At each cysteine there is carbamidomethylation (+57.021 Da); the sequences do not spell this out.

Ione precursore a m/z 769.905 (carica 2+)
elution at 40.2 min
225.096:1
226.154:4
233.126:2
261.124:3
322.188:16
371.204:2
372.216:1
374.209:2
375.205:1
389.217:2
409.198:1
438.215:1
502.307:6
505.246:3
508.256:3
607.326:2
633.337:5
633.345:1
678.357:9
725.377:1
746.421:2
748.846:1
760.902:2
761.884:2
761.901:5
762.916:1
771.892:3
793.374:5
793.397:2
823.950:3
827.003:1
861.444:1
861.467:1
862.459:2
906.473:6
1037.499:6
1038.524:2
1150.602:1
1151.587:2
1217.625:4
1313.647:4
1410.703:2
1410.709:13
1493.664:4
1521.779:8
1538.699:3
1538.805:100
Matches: {"KPYLMIDAVADFR": 0.99}
Modifications: none
Chemical formula: C71H111N17O19S
Bond coverage: 10 of 12
Organism: Caulobacter vibrioides
Precursor neutral mass: 1537.795 Da
Residues the ladder does not order: A10-D11, F12-R13
Peak annotations:
225.096:1 [?]
226.154:4 [b2]
233.126:2 [?]
261.124:3 [?]
322.188:16 [y2]
371.204:2 [b3-H2O]
372.216:1 [?]
374.209:2 [internal PYL]
375.205:1 [?]
389.217:2 [b3]
409.198:1 [?]
438.215:1 [?]
502.307:6 [b4]
505.246:3 [internal PYLM]
508.256:3 [y4]
607.326:2 [y5]
633.337:5 [?]
633.345:1 [b5]
678.357:9 [y6]
725.377:1 [?]
746.421:2 [b6]
748.846:1 [?]
760.902:2 [precursor-H2O²⁺]
761.884:2 [?]
761.901:5 [?]
762.916:1 [?]
771.892:3 [?]
793.374:5 [y7]
793.397:2 [?]
823.950:3 [?]
827.003:1 [?]
861.444:1 [b7]
861.467:1 [?]
862.459:2 [?]
906.473:6 [y8]
1037.499:6 [y9]
1038.524:2 [?]
1150.602:1 [y10]
1151.587:2 [?]
1217.625:4 [b11]
1313.647:4 [y11]
1410.703:2 [?]
1410.709:13 [y12]
1493.664:4 [?]
1521.779:8 [?]
1538.699:3 [?]
1538.805:100 [precursor]

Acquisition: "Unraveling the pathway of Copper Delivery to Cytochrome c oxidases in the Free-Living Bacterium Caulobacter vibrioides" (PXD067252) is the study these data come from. Sample origin: Caulobacter vibrioides NA1000. Sample details: strain: NA1000; material: whole cells. Protein cleavage by trypsin. The peptides were measured on timsTOF Pro.